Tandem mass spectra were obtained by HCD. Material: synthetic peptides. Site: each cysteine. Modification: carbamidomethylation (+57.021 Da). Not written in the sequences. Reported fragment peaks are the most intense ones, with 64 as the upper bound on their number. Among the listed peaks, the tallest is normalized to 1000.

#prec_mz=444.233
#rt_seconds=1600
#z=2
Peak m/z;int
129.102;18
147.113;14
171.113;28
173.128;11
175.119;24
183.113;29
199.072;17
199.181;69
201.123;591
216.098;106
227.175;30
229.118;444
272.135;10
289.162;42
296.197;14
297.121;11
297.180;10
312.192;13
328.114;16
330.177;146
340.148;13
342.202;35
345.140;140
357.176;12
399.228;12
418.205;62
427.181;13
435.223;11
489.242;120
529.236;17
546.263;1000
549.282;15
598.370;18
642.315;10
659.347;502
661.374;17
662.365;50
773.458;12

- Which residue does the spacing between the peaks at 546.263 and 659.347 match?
  It works out to 113.084, which fits leucine or isoleucine (L/I) (residue mass 113.084).

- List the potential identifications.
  {"DLLGAENR": 0.99}

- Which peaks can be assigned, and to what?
  * 546.26 = y5
* 201.12 = a2
* 659.35 = y6
* 229.12 = b2
* 330.18 = y6++
* 489.24 = y4
* 199.18 = int. LL-CO
* 418.21 = y3
* 289.16 = y2
* 342.20 = b3
* 227.18 = int. LL
* 171.11 = int. LG
* 175.12 = y1
* 529.24 = y5-NH3
* 399.23 = b4
* 435.22 = parent-H2O++
* 272.14 = y2-NH3
* 642.32 = y6-NH3

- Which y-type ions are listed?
  y1, y2, y3, y4, y5 and y6.

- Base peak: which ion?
  m/z 546.263 is y5: the last 5 residues (GAENR), charge 1+.